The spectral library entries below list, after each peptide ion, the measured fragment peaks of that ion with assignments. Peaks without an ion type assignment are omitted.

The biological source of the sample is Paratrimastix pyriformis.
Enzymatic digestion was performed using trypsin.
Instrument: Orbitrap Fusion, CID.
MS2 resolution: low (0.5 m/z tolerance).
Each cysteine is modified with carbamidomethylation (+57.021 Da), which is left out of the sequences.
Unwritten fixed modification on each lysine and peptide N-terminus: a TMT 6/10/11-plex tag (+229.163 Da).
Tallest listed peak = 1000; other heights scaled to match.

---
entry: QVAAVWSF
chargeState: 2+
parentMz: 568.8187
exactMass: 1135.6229
peak_list:
  - [166.10, 47, "y1"]
  - [253.29, 417, "y2"]
  - [358.33, 31, "b1"]
  - [421.18, 36, "y3-H2O"]
  - [439.25, 641, "y3"]
  - [457.21, 52, "b2"]
  - [510.24, 35, "b3-H2O"]
  - [520.33, 30, "y4-H2O"]
  - [528.48, 40, "b3"]
  - [538.21, 120, "y4"]
  - [559.79, 713, "precursor-H2O++"]
  - [599.40, 263, "b4"]
  - [600.48, 42, "b4 13C"]
  - [609.32, 43, "y5"]
  - [698.39, 1000, "b5"]
  - [699.36, 47, "b5 13C"]
  - [884.55, 662, "b6"]
  - [971.52, 25, "b7"]
Reliability: high

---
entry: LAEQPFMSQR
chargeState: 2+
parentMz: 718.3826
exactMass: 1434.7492
peak_list:
  - [315.20, 215, "a1"]
  - [343.28, 381, "b1"]
  - [390.30, 82, "y3"]
  - [414.31, 158, "b2"]
  - [543.39, 622, "b3"]
  - [544.34, 194, "b3 13C"]
  - [643.51, 69, "a4"]
  - [654.31, 75, "b4-NH3"]
  - [671.33, 535, "b4"]
  - [709.39, 120, "precursor-H2O++"]
  - [710.19, 1000, "precursor-NH3++"]
  - [765.32, 549, "y6"]
  - [876.45, 122, "y7-NH3"]
  - [893.43, 248, "y7"]
  - [915.48, 202, "b6"]
  - [1046.59, 135, "b7"]
  - [1093.57, 265, "y9"]
  - [1261.70, 133, "b9"]
Reliability: high